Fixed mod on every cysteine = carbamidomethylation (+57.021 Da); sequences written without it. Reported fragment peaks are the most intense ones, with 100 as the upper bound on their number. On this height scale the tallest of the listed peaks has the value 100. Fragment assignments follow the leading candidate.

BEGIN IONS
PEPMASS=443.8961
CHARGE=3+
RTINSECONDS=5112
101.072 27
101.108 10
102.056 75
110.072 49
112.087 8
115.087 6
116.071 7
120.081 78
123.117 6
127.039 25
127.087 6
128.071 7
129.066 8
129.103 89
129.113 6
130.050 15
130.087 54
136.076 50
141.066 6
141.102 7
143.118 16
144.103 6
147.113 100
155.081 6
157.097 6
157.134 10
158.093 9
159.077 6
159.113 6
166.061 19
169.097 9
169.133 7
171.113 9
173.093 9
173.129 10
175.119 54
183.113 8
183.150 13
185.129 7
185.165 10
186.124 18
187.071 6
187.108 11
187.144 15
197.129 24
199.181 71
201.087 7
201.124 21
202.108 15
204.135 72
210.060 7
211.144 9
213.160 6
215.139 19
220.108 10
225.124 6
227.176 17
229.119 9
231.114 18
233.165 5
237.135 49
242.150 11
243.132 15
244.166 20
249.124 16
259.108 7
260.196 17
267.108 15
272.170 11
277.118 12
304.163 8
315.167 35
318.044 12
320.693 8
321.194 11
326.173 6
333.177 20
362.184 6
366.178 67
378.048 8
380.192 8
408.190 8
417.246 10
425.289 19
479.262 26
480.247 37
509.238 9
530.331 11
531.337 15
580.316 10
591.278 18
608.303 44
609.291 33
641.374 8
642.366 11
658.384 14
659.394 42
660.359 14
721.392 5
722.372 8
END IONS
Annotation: 147.113 y1, 204.135 y2, 333.177 y3, 480.247 y4, 609.291 y5, 722.372 y6, 237.135 b2, 366.178 b3, 479.262 b4, 608.303 b5, 721.392 b6, 129.103 y1-H2O, 130.087 y1-NH3, 186.124 y2-H2O, 187.108 y2-NH3, 315.167 y3-H2O, 591.278 y5-H2O, 362.184 int. HEL-H2O, 380.192 int. HEL, 509.238 int. HELE, 101.108 imm K, 102.056 imm E, 110.072 imm H, 120.081 imm F
Putative peptide: VHELEIEFEGK (almost certain)
Modified residues: none; Molecular formula: C60H92N14O20; Intensity explained: 48%; Protein match: Nucleosome assembly protein 1-like 1 (nap-1, Q19007); Order not shown by the fragments: V1-H2

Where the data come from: Species listed for the study: Caenorhabditis elegans and Homo sapiens. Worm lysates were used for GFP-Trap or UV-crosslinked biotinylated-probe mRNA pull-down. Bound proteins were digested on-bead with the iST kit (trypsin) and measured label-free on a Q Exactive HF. The peptides come from proteins digested with trypsin. For these measurements the instrument was Q Exactive HF and fragmentation was done by HCD.